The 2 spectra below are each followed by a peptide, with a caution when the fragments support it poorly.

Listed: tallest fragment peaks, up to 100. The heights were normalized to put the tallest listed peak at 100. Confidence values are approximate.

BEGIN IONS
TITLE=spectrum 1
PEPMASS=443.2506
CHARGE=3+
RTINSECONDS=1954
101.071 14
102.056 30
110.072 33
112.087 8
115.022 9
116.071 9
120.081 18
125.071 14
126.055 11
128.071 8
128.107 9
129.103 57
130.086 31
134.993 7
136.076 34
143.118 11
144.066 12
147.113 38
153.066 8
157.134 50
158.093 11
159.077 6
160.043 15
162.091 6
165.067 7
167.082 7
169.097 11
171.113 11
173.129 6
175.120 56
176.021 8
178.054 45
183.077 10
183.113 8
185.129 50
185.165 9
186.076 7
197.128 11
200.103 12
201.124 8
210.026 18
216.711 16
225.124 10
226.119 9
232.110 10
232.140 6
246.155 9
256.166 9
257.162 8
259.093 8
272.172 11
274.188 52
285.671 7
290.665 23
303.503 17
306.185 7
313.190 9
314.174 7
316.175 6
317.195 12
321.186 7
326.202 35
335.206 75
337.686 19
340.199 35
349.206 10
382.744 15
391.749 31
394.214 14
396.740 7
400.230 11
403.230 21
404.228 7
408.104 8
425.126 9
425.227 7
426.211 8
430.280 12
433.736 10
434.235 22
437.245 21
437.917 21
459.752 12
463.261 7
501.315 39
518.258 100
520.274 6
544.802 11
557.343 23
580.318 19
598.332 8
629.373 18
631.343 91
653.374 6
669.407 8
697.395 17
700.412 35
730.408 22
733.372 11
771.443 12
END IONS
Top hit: DRKPTVIDEVR (moderate, 65%); else DRKPTVLDEVR (very low, 30%)
Labelled peaks under the best match: y1 = 175.12, y2 = 274.19, y3 = 403.23, y4 = 518.26, y5 = 631.34, y5^2 = 316.18, y6 = 730.41, b3 = 400.23, b5 = 598.33, b6 = 697.40, b6^2 = 349.21, b8^2 = 463.26, y1-17 = 158.09, y2-17 = 257.16, b5-18 = 580.32, b5-18^2 = 290.67, b6-18^2 = 340.20, b7-18^2 = 396.74, a6 = 669.41, precursor-18^3 = 437.25, imm(E) = 102.06, imm(R-17) = 112.09

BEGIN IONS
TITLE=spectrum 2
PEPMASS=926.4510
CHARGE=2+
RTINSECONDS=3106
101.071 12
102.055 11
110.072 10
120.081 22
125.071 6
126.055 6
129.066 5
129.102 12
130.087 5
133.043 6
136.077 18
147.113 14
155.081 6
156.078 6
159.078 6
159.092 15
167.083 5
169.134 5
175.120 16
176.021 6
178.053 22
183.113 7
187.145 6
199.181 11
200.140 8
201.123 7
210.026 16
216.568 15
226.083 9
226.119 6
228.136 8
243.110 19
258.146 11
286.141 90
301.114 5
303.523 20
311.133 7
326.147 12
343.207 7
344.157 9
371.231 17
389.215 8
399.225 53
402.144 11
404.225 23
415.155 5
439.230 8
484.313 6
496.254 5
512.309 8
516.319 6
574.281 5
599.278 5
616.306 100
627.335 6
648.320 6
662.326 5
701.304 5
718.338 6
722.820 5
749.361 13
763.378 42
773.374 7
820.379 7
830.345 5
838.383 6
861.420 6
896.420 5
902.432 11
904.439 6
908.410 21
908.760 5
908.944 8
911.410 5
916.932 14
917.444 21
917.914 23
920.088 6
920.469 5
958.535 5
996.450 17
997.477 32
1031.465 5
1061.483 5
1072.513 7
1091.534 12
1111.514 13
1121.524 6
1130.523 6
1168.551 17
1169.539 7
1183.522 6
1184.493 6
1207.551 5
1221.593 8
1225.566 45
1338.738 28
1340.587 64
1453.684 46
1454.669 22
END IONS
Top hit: GDIIIDGGNAYFPDTQR (moderate, 65%); else GDILIDGGNAYFPDTQR (very low, 30%)
Labelled peaks under the best match: y1 = 175.12, y3 = 404.23, y5 = 616.31, y6 = 763.38, y8 = 997.48, y9 = 1111.51, y10 = 1168.55, y11 = 1225.57, y12 = 1340.59, y13 = 1453.68, b3 = 286.14, b4 = 399.23, b5 = 512.31, b6 = 627.34, y5-17 = 599.28, y11-18 = 1207.55, y13-18^2 = 718.34, b9-17 = 838.38, b11-17 = 1072.51, a3 = 258.15, a4 = 371.23, a5 = 484.31, precursor-18^2 = 917.44, int(GNA) = 243.11, imm(Q) = 101.07, imm(F) = 120.08, imm(Y) = 136.08

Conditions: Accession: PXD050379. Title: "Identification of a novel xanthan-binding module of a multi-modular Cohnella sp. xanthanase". The sample under study is from Cohnella sp. The sample: strain: 56 VKM B-36720; genome: JAZDQE000000000; material: culture supernatant (secretome); extract: in-gel tryptic digest. The sample was digested using trypsin. Acquisition: HCD on Q Exactive HF.